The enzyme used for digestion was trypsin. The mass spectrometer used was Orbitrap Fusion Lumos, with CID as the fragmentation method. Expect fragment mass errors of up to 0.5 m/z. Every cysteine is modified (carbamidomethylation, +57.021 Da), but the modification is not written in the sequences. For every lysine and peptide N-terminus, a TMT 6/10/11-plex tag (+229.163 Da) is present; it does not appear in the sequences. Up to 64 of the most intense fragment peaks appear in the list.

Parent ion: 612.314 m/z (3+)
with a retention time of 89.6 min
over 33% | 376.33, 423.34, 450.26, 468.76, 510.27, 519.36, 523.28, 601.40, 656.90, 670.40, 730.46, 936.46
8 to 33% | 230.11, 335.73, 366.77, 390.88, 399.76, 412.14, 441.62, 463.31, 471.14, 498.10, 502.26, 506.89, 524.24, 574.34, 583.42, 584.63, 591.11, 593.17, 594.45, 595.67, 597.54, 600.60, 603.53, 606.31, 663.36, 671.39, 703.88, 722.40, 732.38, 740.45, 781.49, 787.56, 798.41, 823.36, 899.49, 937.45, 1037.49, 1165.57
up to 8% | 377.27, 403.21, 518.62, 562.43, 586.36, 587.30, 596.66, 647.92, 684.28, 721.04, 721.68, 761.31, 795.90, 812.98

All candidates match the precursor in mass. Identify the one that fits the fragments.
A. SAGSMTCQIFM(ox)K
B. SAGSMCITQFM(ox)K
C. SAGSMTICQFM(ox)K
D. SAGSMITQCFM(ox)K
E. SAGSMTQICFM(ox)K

Choice B, SAGSMCITQFM(ox)K. Match counts for b and y ions: 7 for A, 15 for B, 10 for C, 7 for D and 7 for E.

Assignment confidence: 99%
Peak annotations:
y3++: 335.73
y1: 376.33
y1 M+1: 377.27
y4++: 399.76
b6-H2O++: 403.21
b6++: 412.14
y5++: 450.26
b7++: 468.76
y6++: 506.89
b8-H2O++: 510.27
b8++: 519.36
y2: 523.28
y2 M+1: 524.24
b9-H2O++: 574.34
b9++: 583.42
precursor-H2O+++: 606.31
b10-H2O++: 647.92
b10++: 656.90
b5: 663.36
y3: 670.40
y3 M+1: 671.39
b11++: 730.46
y4: 798.41
b6: 823.36
y5: 899.49
b7: 936.46
b7 M+1: 937.45
b8: 1037.49
b9: 1165.57